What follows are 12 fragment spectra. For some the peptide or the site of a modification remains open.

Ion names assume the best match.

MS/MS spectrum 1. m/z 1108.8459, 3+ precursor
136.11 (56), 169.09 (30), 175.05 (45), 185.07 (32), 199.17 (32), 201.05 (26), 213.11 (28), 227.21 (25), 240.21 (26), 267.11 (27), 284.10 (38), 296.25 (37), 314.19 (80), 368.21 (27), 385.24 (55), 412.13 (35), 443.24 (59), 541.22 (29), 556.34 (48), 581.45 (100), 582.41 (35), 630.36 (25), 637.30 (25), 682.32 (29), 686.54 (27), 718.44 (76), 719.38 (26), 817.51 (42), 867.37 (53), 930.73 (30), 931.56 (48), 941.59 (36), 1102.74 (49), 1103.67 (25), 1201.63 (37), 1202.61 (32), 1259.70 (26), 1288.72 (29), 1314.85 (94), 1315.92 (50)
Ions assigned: no assignments
Rank 1: unassigned
Neutral mass: 3323.516 Da

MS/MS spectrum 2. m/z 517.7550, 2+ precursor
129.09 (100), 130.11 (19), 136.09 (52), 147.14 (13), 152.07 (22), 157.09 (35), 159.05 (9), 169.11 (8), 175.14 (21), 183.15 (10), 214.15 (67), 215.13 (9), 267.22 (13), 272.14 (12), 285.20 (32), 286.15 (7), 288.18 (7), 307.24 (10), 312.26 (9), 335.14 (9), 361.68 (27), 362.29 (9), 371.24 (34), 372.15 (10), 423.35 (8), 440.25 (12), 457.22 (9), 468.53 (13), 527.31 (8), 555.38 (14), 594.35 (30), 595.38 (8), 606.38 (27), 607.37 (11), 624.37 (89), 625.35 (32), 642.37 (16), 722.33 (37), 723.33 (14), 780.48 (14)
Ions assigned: 175.14 y1 | 371.24 y3 | 722.33 y6 | 361.68 y6++ | 157.09 b2 | 214.15 b3 | 440.25 y4-H3PO4 | 527.31 y5-H3PO4 | 624.37 y6-H3PO4 | 780.48 y8-H3PO4 | 129.09 a2 | 285.20 a4 | 372.15 y3 isotope
Rank 1: GVGVPSS[Phospho]PVR (prob. 90%); alternatively GVGVPS[Phospho]SPVR (prob. 10%)
Positional isomers that this scan does not fully resolve.
Modified residues: phosphorylation on S7; Monoisotopic mass: 1033.4958 Da; Bond coverage: 5 of 9; Neutral mass: 1033.495 Da; Residues whose order the peaks leave open: G1-V2, P5-S7, P8-V9

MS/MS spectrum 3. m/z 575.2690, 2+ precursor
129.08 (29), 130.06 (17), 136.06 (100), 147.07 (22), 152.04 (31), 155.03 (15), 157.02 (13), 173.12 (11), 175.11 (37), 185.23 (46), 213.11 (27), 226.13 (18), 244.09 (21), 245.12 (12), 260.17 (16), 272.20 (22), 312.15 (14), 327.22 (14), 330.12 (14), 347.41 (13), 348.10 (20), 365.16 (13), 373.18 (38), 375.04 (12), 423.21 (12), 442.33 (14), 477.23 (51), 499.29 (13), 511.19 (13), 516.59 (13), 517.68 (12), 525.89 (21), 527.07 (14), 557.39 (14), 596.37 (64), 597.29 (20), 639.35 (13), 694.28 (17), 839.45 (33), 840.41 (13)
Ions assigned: 175.11 y1 | 373.18 y3 | 694.28 y6 | 525.89 y9++ | 213.11 b2 | 327.22 b3 | 157.02 y1-H2O | 499.29 y5-H3PO4 | 596.37 y6-H3PO4 | 839.45 y8-H3PO4 | 477.23 y9-H3PO4++ | 185.23 a2 | 840.41 y8-H3PO4 isotope
Rank 1: VLNEPGS[Phospho]PTR (prob. 98%)
Modified residues: phosphorylation on S7; Monoisotopic mass: 1148.5227 Da; Bond coverage: 6 of 9; Neutral mass: 1148.523 Da; Residues whose order the peaks leave open: P5-S7, P8-T9

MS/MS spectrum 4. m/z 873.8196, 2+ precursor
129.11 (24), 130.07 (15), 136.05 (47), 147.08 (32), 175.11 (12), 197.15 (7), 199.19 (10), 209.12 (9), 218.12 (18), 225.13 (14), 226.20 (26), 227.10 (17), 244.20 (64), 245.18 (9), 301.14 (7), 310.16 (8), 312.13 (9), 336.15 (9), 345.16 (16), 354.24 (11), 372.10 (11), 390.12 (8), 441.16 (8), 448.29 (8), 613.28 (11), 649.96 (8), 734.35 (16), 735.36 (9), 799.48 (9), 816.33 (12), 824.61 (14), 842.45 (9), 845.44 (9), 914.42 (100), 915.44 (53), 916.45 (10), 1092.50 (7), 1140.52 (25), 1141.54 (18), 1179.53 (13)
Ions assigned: no assignments
Rank 1: no reliable match
Neutral mass: 1745.625 Da

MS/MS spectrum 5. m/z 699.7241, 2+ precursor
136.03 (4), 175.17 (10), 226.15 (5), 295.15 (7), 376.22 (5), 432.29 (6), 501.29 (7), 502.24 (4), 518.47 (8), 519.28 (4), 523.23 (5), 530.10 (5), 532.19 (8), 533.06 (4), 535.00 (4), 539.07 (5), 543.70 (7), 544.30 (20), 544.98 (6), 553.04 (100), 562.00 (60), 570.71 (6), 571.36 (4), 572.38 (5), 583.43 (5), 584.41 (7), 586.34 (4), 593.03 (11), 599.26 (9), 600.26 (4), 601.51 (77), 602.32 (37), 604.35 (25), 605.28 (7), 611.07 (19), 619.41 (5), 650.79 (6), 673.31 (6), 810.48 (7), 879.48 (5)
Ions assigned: no assignments
Rank 1: no peptide assigned
Neutral mass: 1397.434 Da

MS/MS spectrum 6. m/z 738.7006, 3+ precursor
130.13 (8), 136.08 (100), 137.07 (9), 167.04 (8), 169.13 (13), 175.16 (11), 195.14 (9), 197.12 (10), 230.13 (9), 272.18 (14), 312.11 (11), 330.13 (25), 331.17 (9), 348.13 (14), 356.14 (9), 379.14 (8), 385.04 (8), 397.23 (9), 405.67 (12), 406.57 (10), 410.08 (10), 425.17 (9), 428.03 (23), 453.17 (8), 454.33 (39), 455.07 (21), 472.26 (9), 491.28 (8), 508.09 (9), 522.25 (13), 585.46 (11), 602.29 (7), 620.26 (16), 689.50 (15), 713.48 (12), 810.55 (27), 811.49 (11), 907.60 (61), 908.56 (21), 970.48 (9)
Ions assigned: no assignments
Rank 1: unknown
Neutral mass: 2213.080 Da

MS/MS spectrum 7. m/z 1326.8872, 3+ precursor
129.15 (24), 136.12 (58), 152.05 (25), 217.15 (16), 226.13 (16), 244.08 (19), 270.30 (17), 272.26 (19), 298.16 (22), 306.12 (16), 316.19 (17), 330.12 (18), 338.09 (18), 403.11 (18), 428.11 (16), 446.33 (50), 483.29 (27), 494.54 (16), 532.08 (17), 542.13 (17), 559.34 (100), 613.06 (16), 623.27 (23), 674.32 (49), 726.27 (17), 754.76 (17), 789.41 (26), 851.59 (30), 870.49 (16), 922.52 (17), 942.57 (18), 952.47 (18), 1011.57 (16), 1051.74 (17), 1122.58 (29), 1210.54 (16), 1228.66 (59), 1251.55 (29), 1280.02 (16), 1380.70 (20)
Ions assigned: no assignments
Rank 1: no peptide assigned
Neutral mass: 3977.640 Da

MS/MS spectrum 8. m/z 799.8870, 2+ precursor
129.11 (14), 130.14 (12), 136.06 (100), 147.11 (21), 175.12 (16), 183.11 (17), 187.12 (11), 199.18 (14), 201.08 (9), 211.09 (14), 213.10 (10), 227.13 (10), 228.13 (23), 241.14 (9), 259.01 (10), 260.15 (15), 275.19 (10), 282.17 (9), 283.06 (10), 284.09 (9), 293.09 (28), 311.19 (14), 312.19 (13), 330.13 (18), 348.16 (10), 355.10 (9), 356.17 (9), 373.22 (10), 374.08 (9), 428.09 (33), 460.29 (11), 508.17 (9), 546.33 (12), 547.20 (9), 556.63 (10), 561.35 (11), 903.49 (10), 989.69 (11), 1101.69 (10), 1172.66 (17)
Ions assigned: 147.11 y1 | 260.15 y2 | 373.22 y3 | 460.29 y4 | 561.35 y5 | 903.49 y8 | 228.13 b2 | 129.11 y1-H2O | 1101.69 y10-H3PO4 | 1172.66 y11-H3PO4 | 211.09 b2-NH3 | 311.19 b3-H2O
Rank 1: LNTAS[Phospho]EDNLTSLLK (prob. 90%)
Modified residues: phosphorylation on S5; Monoisotopic mass: 1597.7600 Da; Bond coverage: 7 of 13; Neutral mass: 1597.759 Da; Residues whose order the peaks leave open: L1-N2, T3-E6, D7-L9

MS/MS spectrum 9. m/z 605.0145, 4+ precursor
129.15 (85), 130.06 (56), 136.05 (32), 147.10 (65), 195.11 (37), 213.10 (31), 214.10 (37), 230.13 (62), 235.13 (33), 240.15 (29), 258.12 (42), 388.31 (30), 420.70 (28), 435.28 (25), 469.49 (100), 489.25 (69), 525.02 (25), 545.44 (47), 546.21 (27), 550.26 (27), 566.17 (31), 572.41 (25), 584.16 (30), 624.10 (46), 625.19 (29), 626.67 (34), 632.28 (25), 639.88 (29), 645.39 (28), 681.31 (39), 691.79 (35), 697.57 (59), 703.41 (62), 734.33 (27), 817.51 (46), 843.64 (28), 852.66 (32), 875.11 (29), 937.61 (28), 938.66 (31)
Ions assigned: 147.10 y1 | 388.31 y3 | 632.28 y5 | 703.41 y6 | 420.70 y7++ | 937.61 y8 | 469.49 y8++ | 817.51 y14++ | 545.44 y14+++ | 875.11 y15++ | 626.67 y16+++ | 645.39 y17+++ | 230.13 b2 | 572.41 b15+++ | 129.15 y1-H2O | 691.79 b13-H3PO4++
Rank 1: TQS[Phospho]SGQDGRPQEEPHAEDLQK (prob. 50%); alternatively TQSS[Phospho]GQDGRPQEEPHAEDLQK (prob. 50%)
Positional isomers that this scan does not fully resolve.
Neutral mass: 2416.029 Da

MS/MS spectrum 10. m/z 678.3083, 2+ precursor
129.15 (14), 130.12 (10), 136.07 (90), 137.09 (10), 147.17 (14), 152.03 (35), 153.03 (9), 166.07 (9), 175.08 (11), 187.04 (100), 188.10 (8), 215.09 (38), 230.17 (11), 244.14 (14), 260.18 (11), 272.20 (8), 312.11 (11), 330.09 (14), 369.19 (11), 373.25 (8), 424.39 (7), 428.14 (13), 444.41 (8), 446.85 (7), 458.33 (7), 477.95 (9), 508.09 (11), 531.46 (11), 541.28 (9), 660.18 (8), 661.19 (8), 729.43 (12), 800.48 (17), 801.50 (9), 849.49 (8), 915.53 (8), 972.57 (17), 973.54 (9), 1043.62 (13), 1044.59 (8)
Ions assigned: 147.17 y1 | 260.18 y2 | 373.25 y3 | 444.41 y4 | 531.46 y5 | 660.18 y6 | 215.09 b2 | 129.15 y1-H2O | 729.43 y7-H3PO4 | 800.48 y8-H3PO4 | 915.53 y9-H3PO4 | 972.57 y10-H3PO4 | 1043.62 y11-H3PO4 | 187.04 a2 | 801.50 y8-H3PO4 isotope | 973.54 y10-H3PO4 isotope | 1044.59 y11-H3PO4 isotope
Rank 1: DVAGDAS[Phospho]ESALLK (prob. 90%); alternatively DVAGDASES[Phospho]ALLK (prob. 5%)
Positional isomers that this scan does not fully resolve.
Modified residues: phosphorylation on S7; Monoisotopic mass: 1354.6017 Da; Bond coverage: 7 of 12; Neutral mass: 1354.602 Da; Residues whose order the peaks leave open: D1-V2, A3-S7

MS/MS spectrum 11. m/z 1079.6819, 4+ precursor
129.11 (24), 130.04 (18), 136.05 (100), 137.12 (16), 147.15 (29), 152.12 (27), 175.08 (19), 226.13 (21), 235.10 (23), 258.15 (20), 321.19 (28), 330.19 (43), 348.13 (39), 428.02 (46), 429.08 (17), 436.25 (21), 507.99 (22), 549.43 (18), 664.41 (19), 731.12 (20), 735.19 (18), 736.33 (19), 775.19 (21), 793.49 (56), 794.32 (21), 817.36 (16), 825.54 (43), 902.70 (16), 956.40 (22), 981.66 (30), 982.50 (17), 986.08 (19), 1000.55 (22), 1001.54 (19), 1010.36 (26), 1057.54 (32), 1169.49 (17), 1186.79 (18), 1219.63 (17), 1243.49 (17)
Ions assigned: no assignments
Rank 1: no reliable match
Neutral mass: 4314.698 Da

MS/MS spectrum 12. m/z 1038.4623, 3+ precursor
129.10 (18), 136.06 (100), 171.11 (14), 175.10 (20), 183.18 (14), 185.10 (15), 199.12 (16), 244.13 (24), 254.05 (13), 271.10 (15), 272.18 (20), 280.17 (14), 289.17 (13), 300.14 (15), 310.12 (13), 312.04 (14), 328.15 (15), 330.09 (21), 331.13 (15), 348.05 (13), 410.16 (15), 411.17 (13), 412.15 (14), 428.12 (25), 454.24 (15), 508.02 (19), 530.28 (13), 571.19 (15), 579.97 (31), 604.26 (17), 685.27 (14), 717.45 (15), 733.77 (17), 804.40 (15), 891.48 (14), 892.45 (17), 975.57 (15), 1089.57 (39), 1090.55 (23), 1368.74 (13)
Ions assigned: no assignments
Rank 1: not identified
Neutral mass: 3112.365 Da

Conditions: Sample origin: Mus musculus. Spectra from Orbitrap Fusion Lumos. Fragment m/z values are accurate only to about 0.5.